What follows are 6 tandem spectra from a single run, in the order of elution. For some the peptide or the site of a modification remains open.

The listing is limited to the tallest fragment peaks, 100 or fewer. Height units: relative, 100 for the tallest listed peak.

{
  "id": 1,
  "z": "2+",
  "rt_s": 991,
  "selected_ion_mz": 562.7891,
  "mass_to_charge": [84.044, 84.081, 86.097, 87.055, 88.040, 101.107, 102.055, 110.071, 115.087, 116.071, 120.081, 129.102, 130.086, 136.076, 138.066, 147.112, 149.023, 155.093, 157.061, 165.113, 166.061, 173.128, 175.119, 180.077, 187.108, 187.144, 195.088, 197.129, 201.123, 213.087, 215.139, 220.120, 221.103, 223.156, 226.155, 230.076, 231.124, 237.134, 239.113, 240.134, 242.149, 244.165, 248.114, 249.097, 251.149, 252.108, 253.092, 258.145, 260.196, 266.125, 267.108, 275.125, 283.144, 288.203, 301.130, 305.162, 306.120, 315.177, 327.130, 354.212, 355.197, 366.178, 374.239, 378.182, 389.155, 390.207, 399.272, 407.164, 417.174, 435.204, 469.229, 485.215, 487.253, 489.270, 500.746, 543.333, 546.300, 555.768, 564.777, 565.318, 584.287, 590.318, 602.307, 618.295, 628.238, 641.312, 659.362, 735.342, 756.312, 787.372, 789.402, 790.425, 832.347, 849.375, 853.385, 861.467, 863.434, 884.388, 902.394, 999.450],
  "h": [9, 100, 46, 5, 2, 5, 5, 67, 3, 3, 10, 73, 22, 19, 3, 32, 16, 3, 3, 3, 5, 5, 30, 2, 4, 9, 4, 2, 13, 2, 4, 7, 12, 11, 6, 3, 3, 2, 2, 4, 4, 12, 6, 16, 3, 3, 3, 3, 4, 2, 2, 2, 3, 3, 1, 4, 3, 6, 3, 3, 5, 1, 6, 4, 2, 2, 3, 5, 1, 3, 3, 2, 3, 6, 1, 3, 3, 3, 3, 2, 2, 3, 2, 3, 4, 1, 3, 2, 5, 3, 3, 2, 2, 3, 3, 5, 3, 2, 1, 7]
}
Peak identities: -
Likeliest peptide: unidentified

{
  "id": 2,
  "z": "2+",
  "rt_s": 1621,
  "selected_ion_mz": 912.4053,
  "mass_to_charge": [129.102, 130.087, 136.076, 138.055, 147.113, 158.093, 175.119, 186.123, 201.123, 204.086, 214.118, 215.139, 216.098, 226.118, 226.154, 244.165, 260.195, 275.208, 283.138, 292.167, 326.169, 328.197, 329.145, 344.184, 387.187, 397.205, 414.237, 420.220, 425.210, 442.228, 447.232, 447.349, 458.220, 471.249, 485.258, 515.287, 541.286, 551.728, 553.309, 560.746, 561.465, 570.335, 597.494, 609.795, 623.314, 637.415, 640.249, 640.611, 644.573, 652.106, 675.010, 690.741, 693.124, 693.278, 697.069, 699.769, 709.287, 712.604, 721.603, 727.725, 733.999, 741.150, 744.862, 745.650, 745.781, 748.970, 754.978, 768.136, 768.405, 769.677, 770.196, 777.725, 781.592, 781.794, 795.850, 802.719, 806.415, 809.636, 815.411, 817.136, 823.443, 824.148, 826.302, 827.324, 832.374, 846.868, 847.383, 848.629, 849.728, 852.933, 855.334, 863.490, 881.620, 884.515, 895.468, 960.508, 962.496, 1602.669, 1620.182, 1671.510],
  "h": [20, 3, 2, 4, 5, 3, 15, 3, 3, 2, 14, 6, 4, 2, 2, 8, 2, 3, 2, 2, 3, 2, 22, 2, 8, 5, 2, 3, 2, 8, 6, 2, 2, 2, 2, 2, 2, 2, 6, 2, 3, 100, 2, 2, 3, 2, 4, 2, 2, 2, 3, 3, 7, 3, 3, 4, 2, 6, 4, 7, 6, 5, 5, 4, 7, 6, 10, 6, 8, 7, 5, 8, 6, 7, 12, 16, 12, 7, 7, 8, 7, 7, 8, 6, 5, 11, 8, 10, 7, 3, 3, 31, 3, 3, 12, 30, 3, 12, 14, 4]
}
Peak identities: -
Likeliest peptide: not identified

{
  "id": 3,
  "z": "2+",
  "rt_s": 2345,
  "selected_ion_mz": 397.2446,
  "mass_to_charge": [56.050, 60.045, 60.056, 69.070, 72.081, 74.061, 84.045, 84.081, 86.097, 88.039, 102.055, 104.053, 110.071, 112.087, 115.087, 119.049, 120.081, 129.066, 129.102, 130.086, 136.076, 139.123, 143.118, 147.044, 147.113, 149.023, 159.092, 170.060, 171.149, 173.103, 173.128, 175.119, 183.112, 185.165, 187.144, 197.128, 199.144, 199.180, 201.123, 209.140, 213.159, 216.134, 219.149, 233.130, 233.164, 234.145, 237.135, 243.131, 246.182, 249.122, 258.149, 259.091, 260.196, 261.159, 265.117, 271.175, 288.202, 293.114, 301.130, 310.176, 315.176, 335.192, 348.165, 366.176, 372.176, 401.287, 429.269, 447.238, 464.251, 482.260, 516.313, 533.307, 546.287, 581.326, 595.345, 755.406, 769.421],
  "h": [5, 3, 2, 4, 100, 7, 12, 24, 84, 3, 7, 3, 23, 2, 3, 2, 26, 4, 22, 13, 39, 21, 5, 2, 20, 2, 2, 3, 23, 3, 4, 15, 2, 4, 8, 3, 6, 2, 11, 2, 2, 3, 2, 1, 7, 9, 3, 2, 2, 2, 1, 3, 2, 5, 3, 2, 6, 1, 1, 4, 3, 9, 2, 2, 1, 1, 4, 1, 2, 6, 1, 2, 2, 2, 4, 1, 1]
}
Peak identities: 72.081 (Imm-V) | 86.097 (Imm-L/I) | 120.081 (Imm-F) | 84.081 (Imm-K-NH3) | 171.149 (a2) | 129.102 (y1-H2O) | 147.113 (y1) | 130.086 (y1-NH3) | 335.192 (y3) | 234.145 (y2) | 233.164 (IF-CO internal) | 74.061 (Imm-T) | 482.260 (y4) | 199.144 (b2) | 261.159 (IF internal) | 185.165 (VI-CO internal) | 595.345 (y5) | 60.045 (Imm-S) | 216.134 (y2-H2O) | 213.159 (VI internal) | 249.122 (FT internal) | 464.251 (y4-H2O)
Likeliest peptide: VVIFTSK
Conf.: 80%

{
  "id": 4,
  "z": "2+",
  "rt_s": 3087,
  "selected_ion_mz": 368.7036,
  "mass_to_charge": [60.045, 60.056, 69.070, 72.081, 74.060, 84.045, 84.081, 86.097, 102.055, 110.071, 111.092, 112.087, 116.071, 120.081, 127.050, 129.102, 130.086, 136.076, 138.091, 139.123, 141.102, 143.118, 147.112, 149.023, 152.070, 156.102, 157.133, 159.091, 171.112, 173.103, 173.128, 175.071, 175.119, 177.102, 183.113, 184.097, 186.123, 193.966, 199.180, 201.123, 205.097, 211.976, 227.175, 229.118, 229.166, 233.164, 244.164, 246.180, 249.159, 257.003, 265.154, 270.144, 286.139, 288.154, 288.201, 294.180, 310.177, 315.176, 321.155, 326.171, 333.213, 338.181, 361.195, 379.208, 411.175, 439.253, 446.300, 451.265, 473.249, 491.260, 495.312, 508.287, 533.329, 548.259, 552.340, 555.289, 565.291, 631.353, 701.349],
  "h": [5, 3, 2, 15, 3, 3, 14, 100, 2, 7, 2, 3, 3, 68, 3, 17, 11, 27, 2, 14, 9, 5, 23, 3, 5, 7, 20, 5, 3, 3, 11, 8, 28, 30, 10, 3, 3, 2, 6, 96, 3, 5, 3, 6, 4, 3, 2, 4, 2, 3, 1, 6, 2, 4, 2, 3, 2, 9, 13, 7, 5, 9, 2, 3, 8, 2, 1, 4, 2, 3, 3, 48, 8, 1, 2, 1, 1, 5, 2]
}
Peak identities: -
Likeliest peptide: unassigned

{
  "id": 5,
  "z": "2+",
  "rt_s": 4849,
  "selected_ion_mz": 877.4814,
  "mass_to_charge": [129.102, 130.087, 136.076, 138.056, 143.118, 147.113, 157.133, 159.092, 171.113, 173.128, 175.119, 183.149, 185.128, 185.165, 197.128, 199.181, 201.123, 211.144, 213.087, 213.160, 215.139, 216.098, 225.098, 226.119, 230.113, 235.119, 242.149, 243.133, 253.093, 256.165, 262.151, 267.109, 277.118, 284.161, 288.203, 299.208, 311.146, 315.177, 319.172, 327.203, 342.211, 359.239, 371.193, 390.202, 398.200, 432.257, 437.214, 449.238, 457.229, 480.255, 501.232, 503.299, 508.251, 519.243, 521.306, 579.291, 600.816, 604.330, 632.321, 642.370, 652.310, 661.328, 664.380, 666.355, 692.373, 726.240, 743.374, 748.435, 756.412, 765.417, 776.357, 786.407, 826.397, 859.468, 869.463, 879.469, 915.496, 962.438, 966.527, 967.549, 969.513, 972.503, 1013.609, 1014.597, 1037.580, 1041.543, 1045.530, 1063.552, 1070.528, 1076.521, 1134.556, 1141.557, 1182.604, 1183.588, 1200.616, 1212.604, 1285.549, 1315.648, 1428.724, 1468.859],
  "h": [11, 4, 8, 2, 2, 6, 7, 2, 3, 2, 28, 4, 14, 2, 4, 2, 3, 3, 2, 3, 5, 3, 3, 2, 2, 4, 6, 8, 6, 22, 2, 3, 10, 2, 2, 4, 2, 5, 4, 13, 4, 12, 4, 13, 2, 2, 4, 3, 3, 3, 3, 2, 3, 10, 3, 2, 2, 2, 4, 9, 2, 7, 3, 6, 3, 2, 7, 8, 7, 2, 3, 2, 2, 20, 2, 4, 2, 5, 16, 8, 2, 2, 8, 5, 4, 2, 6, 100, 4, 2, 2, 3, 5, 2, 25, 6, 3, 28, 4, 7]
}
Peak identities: -
Likeliest peptide: none found

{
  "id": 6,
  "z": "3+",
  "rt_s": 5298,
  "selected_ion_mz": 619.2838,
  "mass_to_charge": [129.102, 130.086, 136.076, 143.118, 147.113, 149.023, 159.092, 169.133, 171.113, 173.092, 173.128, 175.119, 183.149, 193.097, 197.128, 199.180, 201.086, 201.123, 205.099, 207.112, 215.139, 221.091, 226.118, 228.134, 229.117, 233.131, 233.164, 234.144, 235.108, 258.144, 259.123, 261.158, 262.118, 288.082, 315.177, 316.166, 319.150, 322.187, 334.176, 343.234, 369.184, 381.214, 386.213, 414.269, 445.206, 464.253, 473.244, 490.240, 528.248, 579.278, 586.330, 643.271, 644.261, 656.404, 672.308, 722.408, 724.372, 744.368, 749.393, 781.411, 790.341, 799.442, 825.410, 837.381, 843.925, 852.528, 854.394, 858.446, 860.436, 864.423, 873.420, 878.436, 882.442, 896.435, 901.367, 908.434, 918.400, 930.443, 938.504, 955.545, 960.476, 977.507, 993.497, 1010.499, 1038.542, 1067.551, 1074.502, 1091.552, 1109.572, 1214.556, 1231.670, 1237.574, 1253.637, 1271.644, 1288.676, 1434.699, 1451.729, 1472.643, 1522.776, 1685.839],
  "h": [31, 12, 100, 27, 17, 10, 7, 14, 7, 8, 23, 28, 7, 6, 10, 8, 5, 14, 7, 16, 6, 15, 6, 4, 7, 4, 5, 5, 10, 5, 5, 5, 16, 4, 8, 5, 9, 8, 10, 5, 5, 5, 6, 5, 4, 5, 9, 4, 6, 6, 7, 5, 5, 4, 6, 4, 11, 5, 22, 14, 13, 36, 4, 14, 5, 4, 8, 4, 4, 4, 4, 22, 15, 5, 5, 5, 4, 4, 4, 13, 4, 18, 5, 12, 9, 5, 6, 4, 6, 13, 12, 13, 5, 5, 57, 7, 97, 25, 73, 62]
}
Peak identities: -
Likeliest peptide: none found
Seems to contain ions of: GIYAYGFERPSAIQQR/3 at m/z 619.32, with 171.113 (b2) | 175.119 (y1) | 334.176 (b3) | 799.442 (y7) | 955.545 (y8) | 1288.676 (y11) | 1522.776 (y13) | 1685.839 (y14)

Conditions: The sample is from Schistosoma mansoni. The study maps the proteins of the esophagus and gut of adult Schistosoma mansoni to find vaccine candidates targeted by protective immunity. Dissected esophageal fragments and male heads were compared by shotgun proteomics with the posterior third of the male body, used as a reference proteome for relative quantification. Recorded for this sample: material: male head; time: adult, 45 days after mouse infection; sex: male. The proteins were cleaved with trypsin.